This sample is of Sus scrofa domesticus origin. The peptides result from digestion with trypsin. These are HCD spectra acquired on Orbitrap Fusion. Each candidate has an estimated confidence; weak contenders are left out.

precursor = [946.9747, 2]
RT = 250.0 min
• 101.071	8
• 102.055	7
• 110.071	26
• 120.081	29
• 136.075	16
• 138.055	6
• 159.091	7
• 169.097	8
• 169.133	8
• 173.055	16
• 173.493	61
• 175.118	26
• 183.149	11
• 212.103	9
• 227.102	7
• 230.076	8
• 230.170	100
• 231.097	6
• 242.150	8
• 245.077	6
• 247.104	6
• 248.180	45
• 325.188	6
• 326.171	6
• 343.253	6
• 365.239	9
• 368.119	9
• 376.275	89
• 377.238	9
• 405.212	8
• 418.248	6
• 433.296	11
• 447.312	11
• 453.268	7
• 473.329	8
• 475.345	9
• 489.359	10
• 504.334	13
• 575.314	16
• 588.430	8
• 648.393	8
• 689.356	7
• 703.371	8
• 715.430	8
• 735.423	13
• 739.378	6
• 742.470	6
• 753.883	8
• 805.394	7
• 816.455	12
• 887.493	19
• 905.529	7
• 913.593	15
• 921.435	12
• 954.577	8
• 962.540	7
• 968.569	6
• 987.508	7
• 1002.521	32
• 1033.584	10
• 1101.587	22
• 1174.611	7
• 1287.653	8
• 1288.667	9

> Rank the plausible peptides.
[TMT6plex]-C[Carbamidomethyl]SEWVDALQGLTER
Reliability: confident

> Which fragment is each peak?
y1 175.12
y3 405.21
y5 575.31
y6 703.37
y7 816.46
y8 887.49
y9 1002.52
y10 1101.59
immonium Q 101.07
immonium E 102.06
immonium W 159.09
tag ion 230.17

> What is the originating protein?
Myosin-binding protein C, cardiac-type (A0A8D1JYK6), residues 1098 to 1111; it is shared, with other genes numbering 26.

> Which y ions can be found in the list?
y1, y3, y5, y6, y7, y8, y9 and y10.